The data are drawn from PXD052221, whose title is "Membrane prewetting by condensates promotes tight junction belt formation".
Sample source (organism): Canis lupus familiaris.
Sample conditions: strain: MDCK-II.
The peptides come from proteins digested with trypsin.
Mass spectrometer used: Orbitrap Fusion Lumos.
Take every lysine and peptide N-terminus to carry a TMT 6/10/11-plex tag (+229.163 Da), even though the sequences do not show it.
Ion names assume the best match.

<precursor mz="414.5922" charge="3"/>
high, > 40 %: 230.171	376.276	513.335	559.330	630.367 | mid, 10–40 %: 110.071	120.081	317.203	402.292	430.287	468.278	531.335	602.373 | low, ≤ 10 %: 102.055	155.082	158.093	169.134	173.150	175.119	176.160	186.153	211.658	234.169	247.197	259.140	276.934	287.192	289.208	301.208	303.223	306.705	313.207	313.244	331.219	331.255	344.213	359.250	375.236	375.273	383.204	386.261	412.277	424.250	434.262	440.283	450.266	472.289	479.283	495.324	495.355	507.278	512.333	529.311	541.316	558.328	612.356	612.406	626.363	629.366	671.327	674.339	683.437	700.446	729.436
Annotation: y_1 +K at 376.276 | y_2 +H at 513.335 | y_3 +V at 612.406 | y_3^2 at 306.705 | y_4 +A at 683.437 | b_1 +S at 317.203 | b_2 +I at 430.287 | b_3 +E at 559.330 | b_4 +A at 630.367 | b_5 +V at 729.436 | y_1-17 at 359.250 | y_2-18 at 495.324 | b_2-18 at 412.277 | b_3-18 at 541.316 | b_4-18 at 612.356 | a_1 at 289.208 | a_2 at 402.292 | a_3 at 531.335 | a_4 at 602.373 | Imm-E at 102.055 | Imm-H at 110.071 | tag ion at 230.171
Peptide: SIEAVHK
Probability correct: 99%
PTMs: only the fixed ones
Molecular formula: C50[13C]8H98N12[15N]2O15
Explained intensity: 78%
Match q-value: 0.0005
Source protein: dTMP kinase (DTYMK, A0A8P0PRG4)
Location: 592-598
Neutral mass: 1240.755 Da
Order taken from the database: none